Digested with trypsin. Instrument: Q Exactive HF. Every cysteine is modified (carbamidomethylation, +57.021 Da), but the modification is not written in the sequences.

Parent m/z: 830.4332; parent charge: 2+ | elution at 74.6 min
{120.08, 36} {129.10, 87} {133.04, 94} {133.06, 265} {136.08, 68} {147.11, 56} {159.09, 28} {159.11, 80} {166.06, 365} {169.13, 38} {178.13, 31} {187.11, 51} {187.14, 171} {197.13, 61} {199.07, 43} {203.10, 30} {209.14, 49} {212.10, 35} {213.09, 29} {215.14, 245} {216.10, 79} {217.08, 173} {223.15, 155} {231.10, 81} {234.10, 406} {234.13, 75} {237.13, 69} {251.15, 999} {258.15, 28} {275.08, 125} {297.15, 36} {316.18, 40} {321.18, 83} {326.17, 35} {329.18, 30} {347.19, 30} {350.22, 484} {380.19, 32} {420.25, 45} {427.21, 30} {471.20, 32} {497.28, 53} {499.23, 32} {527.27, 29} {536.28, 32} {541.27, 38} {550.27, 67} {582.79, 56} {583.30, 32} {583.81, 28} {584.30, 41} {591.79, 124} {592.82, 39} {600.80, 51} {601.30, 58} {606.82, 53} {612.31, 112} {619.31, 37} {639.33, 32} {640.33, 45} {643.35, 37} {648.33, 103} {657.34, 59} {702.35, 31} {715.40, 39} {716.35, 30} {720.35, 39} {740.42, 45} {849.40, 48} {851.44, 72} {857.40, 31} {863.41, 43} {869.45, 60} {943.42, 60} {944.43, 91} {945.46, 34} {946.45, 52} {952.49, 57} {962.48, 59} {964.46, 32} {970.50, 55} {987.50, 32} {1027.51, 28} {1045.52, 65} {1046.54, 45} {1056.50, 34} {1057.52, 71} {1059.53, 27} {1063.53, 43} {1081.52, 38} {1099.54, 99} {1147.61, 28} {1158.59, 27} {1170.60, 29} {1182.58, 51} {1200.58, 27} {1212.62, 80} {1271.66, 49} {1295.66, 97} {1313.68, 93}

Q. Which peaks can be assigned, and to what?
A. [(133.06, "y1 +N"), (234.10, "y2 +T"), (347.19, "y3 +I"), (251.15, "b2 +IH"), (350.22, "b3 +V"), (497.28, "b4 +F"), (612.31, "b5 +D"), (740.42, "b6 +K"), (869.45, "b7 +E"), (970.50, "b8 +T"), (1099.54, "b9 +E"), (550.27, "b9(2+)"), (1212.62, "b10 +L"), (606.82, "b10(2+)"), (1313.68, "b11 +T"), (657.34, "b11(2+)"), (216.10, "y2-H2O"), (217.08, "y2-NH3"), (329.18, "y3-H2O"), (851.44, "b7-H2O"), (952.49, "b8-H2O"), (1081.52, "b9-H2O"), (541.27, "b9-H2O(2+)"), (1295.66, "b11-H2O"), (648.33, "b11-H2O(2+)"), (223.15, "a2"), (187.14, "internal LT-CO"), (197.13, "internal LT-H2O"), (203.10, "internal ET-CO"), (209.14, "internal HV-CO"), (213.09, "internal ET-H2O"), (215.14, "internal LT"), (231.10, "internal ET"), (237.13, "internal HV"), (258.15, "internal KE"), (316.18, "internal TIT"), (499.23, "internal HVFD"), (120.08, "immonium F")]

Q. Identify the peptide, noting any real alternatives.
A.
- IHVFDKETELTITN [0.99]
Likely also present: GGCITLISSEGYVSSK [z=2] - y1 147.11, b3 275.08, y3 321.18, y4 420.25, y6 640.33